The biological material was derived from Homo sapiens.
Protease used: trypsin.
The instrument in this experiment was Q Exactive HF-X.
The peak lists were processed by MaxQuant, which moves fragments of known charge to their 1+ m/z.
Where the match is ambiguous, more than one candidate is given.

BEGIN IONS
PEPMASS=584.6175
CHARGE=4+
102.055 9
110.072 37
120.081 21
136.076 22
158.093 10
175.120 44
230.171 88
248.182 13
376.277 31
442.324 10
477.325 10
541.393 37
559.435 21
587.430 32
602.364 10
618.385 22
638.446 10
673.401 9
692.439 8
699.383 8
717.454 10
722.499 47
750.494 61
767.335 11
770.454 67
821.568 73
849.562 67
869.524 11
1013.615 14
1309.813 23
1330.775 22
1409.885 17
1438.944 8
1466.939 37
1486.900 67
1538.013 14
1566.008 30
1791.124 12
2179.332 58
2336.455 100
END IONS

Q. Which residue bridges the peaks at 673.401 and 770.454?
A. It works out to 97.053, which fits proline (P) (residue mass 97.053).

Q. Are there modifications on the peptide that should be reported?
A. Yes. To report: a TMT 6/10/11-plex tag on the N-terminus, a TMT 6/10/11-plex tag on K1 and a TMT 6/10/11-plex tag on K6.

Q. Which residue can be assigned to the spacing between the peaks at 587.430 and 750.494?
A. Spacing 163.064 -> tyrosine (Y), residue mass 163.063.

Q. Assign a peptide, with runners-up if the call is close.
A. [+229.1629]-K[+229.1629]YVPYK[+229.1629]VPAGVSLAR (high)

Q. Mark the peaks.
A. 175.120 y1 +R | 602.364 y6 | 673.401 y7 +A | 770.454 y8 +P | 869.524 y9 +V | 1486.900 y12 +PYK[+229.1629] | 587.430 b1 +[+229.1629]-K[+229.1629] | 750.494 b2 +Y | 849.562 b3 +V | 1466.939 b6 +PYK[+229.1629] | 1566.008 b7 +V | 1791.124 b10 +PAG | 158.093 y1-NH3 | 559.435 a1 | 722.499 a2 | 821.568 a3 | 1438.944 a6 | 1538.013 a7 | 618.385 int PYK[+229.1629] | 717.454 int VPYK[+229.1629] | 136.076 imm Y | 230.171 cleaved tag